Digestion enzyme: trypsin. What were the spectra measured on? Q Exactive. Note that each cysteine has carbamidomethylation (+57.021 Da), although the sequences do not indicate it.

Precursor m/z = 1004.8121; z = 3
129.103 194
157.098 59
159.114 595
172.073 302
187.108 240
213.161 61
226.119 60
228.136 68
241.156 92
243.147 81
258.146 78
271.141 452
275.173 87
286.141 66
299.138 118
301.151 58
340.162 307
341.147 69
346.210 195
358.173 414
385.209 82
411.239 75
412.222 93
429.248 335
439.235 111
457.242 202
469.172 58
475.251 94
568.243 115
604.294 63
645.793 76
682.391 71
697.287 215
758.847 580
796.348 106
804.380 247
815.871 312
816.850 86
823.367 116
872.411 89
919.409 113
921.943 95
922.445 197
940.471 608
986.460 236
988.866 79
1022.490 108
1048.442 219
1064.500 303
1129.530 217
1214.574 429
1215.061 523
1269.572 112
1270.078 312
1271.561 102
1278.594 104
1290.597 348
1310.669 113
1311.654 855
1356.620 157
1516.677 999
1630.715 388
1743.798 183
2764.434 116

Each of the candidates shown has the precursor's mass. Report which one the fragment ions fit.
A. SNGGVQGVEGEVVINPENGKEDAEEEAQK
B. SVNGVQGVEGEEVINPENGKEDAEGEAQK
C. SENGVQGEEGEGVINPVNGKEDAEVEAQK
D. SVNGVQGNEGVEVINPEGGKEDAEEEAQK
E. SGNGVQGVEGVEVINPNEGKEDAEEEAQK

Answer: D
The matched b and y ions number 9 for A, 11 for B, 4 for C, 26 for D and 9 for E.

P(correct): 99%
Assignments: 275.17 y2 | 346.21 y3 | 475.25 y4 | 604.29 y5 | 804.38 y7 | 919.41 y8 | 1048.44 y9 | 1290.60 y12 | 645.79 y12++ | 1516.68 y14 | 758.85 y14++ | 1630.72 y15 | 815.87 y15++ | 1743.80 y16 | 872.41 y16++ | 921.94 y17++ | 986.46 y18++ | 1064.50 y20++ | 1214.57 y23++ | 1278.59 y24++ | 1356.62 y26++ | 187.11 b2 | 301.15 b3 | 358.17 b4 | 457.24 b5 | 1269.57 b25++ | 129.10 y1-H2O | 258.15 y2-NH3 | 1270.08 y24-NH3++ | 340.16 b4-H2O | 341.15 b4-NH3 | 439.24 b5-H2O | 159.11 a2 | 429.25 a5 | 157.10 int(GV) | 172.07 int(NG) | 213.16 int(VI) | 228.14 int(VQ) | 243.15 int(GGK) | 271.14 int(VNG) | 286.14 int(EGV) | 385.21 int(GVEV) | 922.45 y17++ isotope